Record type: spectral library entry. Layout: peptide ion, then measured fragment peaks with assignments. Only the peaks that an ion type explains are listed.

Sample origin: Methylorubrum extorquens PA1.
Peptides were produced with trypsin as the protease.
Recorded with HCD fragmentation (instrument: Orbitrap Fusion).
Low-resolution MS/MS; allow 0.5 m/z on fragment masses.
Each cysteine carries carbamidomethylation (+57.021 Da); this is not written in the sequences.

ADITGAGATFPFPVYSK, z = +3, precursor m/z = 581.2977
moz: 593.30; relInt: 100; assignment: y5,
moz: 837.51; relInt: 95; assignment: y7,
moz: 120.11; relInt: 83; assignment: imm. F,
moz: 740.47; relInt: 28; assignment: y6,
moz: 419.29; relInt: 27; assignment: y7++,
moz: 217.12; relInt: 26; assignment: y2-NH3,
moz: 838.49; relInt: 24; assignment: y7 isotope,
moz: 397.18; relInt: 20; assignment: y3,
moz: 187.17; relInt: 17; assignment: b2,
moz: 594.38; relInt: 16; assignment: y5 isotope,
moz: 401.31; relInt: 15; assignment: b4,
moz: 159.05; relInt: 13; assignment: a2,
moz: 300.14; relInt: 12; assignment: b3,
moz: 984.60; relInt: 12; assignment: y8,
moz: 234.11; relInt: 11; assignment: y2,
moz: 1085.59; relInt: 10; assignment: y9,
moz: 657.33; relInt: 10; assignment: b8,
moz: 458.17; relInt: 8; assignment: b5,
moz: 586.29; relInt: 8; assignment: b7,
moz: 147.28; relInt: 7; assignment: y1,
moz: 398.07; relInt: 7; assignment: y3 isotope,
moz: 496.30; relInt: 7; assignment: y4,
moz: 741.40; relInt: 7; assignment: y6 isotope
Match probability: 0.99

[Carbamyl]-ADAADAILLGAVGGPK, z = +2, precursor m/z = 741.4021
moz: 585.36; relInt: 100; assignment: y7,
moz: 301.12; relInt: 99; assignment: b3 or y3,
moz: 558.23; relInt: 99; assignment: b6,
moz: 487.14; relInt: 58; assignment: b5,
moz: 698.58; relInt: 52; assignment: y8,
moz: 811.64; relInt: 51; assignment: y9,
moz: 671.36; relInt: 44; assignment: b7,
moz: 924.55; relInt: 33; assignment: y10,
moz: 230.14; relInt: 31; assignment: b2,
moz: 1110.67; relInt: 26; assignment: y12,
moz: 358.34; relInt: 23; assignment: y4,
moz: 528.31; relInt: 19; assignment: y6,
moz: 812.71; relInt: 14; assignment: y9 isotope,
moz: 457.21; relInt: 13; assignment: y5,
moz: 586.31; relInt: 12; assignment: y7 isotope,
moz: 463.00; relInt: 12; assignment: y10++,
moz: 1111.67; relInt: 11; assignment: y12 isotope,
moz: 995.64; relInt: 11; assignment: y11
Match probability: 0.90